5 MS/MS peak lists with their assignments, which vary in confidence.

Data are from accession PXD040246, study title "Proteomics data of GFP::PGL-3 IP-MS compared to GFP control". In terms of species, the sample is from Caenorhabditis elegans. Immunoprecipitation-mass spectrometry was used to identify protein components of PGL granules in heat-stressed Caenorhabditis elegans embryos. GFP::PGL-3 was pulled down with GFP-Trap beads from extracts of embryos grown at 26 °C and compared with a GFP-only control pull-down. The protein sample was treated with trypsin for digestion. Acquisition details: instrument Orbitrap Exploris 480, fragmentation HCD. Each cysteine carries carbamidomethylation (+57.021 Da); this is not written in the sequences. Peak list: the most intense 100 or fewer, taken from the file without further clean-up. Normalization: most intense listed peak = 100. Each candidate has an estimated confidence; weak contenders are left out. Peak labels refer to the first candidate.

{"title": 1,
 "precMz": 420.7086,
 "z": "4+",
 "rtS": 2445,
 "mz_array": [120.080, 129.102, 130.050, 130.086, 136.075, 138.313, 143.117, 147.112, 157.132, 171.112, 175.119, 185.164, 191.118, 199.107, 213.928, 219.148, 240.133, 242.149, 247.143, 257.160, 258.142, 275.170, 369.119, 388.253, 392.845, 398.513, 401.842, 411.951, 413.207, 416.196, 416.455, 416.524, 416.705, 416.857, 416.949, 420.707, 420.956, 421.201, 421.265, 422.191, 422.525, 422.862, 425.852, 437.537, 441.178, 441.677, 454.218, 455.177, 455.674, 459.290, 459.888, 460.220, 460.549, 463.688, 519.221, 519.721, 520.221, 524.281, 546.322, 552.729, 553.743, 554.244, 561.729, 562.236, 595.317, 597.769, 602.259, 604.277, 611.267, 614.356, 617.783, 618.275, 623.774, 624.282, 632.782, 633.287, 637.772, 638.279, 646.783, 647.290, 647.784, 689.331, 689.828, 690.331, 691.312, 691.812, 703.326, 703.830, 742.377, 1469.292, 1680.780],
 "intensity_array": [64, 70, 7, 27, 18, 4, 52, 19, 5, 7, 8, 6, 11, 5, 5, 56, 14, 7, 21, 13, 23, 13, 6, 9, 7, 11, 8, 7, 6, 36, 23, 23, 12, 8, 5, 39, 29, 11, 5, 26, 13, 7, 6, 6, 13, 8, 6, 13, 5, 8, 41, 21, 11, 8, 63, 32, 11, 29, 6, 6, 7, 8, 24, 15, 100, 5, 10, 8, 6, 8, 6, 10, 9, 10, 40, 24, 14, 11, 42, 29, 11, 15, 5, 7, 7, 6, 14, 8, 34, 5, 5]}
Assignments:
147.112 → y1
275.170 → y2
388.253 → y3
459.290 → y4
546.322 → y5
171.112 → b2
519.221 → b9++
611.267 → b11++
646.783 → b12++
703.326 → b13++
129.102 → y1-H2O
130.086 → y1-NH3
257.160 → y2-H2O
258.142 → y2-NH3
602.259 → b11-H2O++
637.772 → b12-H2O++
143.117 → a2
420.707 → prec++++
120.080 → imm F
136.075 → imm Y
420.956 → prec++++ M+1
519.721 → b9++ M+1
520.221 → b9++ M+2
638.279 → b12-H2O++ M+1
647.290 → b12++ M+1
703.830 → b13++ M+1
Peptide call: GIYGFGFEKPSAIQK plus a calcium ion in place of two protons (+37.947 Da), site not determined [probable, 90%]

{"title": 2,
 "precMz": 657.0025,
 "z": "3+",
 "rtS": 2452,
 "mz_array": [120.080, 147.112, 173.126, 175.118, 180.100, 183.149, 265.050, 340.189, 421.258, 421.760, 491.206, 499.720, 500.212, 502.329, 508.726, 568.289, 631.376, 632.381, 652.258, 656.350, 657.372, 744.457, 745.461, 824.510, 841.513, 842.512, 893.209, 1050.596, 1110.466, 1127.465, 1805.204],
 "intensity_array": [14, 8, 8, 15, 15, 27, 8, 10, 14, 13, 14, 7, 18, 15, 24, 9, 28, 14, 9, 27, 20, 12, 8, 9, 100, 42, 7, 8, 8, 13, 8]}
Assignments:
175.118 → y1
502.329 → y4
631.376 → y5
744.457 → y6
841.513 → y7
421.258 → y7++
568.289 → b5
500.212 → b9++
1127.465 → b10
491.206 → b9-H2O++
1110.466 → b10-NH3
421.760 → y7++ M+1
632.381 → y5 M+1
745.461 → y6 M+1
842.512 → y7 M+1
Peptide call: IM(+15.99)GLHDDNSQPIEILTR picked at isotope +1 [probable, 85%] or IMGLH(+15.99)DDNSQPIEILTR picked at isotope +1 [outside chance, 5%]
The peaks do not settle the modification site.
Elemental formula: C83H138N24O29S | Calculated mass: 1966.9782 Da | Explained intensity: 61% | Cleavages seen: 7 of 16

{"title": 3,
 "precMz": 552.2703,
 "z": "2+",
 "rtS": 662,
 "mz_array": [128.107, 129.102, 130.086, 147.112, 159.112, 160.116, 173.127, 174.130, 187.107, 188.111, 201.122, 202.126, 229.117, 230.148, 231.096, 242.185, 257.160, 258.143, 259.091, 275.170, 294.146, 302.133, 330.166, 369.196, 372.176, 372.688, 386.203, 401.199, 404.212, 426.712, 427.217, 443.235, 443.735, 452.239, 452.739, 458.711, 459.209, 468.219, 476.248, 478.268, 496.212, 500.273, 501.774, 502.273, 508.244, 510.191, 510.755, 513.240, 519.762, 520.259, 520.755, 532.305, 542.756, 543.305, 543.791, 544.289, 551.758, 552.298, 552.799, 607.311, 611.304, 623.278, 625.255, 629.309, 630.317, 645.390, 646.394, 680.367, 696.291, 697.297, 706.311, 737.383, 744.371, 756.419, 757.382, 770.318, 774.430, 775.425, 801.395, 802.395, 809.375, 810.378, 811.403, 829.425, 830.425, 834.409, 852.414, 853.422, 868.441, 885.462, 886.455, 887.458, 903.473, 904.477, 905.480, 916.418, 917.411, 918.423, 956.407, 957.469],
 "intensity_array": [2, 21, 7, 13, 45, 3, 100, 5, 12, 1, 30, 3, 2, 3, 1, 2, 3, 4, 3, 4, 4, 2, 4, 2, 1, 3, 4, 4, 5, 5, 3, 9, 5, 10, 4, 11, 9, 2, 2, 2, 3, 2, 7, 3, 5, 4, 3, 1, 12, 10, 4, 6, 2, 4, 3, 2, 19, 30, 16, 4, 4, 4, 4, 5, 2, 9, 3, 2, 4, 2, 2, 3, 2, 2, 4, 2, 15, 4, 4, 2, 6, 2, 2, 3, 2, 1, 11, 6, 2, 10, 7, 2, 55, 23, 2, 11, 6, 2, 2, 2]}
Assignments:
147.112 → y1
294.146 → y2
478.268 → y4
607.311 → y5
744.371 → y6
372.688 → y6++
801.395 → y7
401.199 → y7++
916.418 → y8
458.711 → y8++
508.244 → y9++
187.107 → b2
302.133 → b3
496.212 → b5
625.255 → b6
696.291 → b7
809.375 → b8
956.407 → b9
129.102 → y1-H2O
130.086 → y1-NH3
230.148 → y2-CH4SO
680.367 → y6-CH4SO
369.196 → y7-CH4SO++
852.414 → y8-CH4SO
426.712 → y8-CH4SO++
476.248 → y9-CH4SO++
159.112 → a2
468.219 → a5
519.762 → prec-CH4SO++
542.756 → prec-H2O++
551.758 → prec++
160.116 → a2 M+1
188.111 → b2 M+1
427.217 → y8-CH4SO++ M+1
459.209 → y8++ M+1
520.259 → prec-CH4SO++ M+1
520.755 → prec-CH4SO++ M+2
697.297 → b7 M+1
802.395 → y7 M+1
810.378 → b8 M+1
853.422 → y8-CH4SO M+1
Peptide call: SVDGHEALM(+15.99)K picked at isotope +1 [probable, 90%]
Elemental formula: C45H75N13O17S | Calculated mass: 1101.5125 Da | Explained intensity: 37% | Cleavages seen: 9 of 9

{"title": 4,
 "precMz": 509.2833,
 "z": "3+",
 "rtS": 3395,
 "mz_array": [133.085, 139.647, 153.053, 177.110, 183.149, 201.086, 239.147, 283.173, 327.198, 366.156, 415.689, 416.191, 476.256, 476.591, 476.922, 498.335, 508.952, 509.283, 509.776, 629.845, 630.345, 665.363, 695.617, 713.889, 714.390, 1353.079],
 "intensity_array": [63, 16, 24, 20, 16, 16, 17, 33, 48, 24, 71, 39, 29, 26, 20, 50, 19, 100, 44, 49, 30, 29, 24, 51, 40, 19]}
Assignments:
498.335 → y4
629.845 → y12++
665.363 → y13++
713.889 → y14++
509.283 → prec+++
630.345 → y12++ M+1
714.390 → y14++ M+1
Peptide call: VPAPAALGDVVPIIR with a calcium ion in place of two protons (+37.947 Da); the site is not settled [uncertain, 40%]

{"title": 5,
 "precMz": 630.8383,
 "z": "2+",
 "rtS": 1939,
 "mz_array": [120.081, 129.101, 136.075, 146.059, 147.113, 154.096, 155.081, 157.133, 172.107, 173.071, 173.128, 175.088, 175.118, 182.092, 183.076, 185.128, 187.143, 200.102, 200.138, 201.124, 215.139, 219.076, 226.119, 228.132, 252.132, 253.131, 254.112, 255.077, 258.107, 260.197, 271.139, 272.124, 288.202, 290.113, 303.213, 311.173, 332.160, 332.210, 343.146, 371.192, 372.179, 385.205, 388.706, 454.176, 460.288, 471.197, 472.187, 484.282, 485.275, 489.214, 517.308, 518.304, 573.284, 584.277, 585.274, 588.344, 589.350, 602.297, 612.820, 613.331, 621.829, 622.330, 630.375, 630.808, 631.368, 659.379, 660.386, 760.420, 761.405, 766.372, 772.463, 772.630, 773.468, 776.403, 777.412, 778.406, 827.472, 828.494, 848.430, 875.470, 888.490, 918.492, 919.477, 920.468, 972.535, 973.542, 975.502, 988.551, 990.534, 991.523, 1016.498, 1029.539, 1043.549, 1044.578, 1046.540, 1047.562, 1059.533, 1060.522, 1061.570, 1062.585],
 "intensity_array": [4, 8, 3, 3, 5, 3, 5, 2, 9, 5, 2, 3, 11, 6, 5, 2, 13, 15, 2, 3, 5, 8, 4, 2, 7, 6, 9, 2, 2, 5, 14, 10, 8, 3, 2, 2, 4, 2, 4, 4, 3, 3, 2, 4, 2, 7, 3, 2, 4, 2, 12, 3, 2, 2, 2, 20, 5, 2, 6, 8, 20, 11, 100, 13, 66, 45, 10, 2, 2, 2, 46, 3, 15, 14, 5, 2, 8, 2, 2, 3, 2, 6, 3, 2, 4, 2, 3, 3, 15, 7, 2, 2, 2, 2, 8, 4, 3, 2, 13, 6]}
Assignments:
175.118 → y1
460.288 → y4
517.308 → y5
588.344 → y6
659.379 → y7
772.463 → y8
990.534 → y9
1061.570 → y10
200.102 → b2
271.139 → b3
602.297 → b5
182.092 → b2-H2O
183.076 → b2-NH3
253.131 → b3-H2O
254.112 → b3-NH3
471.197 → b4-H2O
584.277 → b5-H2O
172.107 → a2
621.829 → prec-H2O++
157.133 → internal LA-CO
185.128 → internal LA
290.113 → internal AW(+31.99)
332.160 → internal W(+31.99)L
589.350 → y6 M+1
622.330 → prec-H2O++ M+1
660.386 → y7 M+1
773.468 → y8 M+1
Peptide call: QAAW(+31.99)LAAGSVVR [probable, 90%]
Elemental formula: C55H89N17O17 | Calculated mass: 1259.6622 Da | Explained intensity: 41% | Cleavages seen: 8 of 11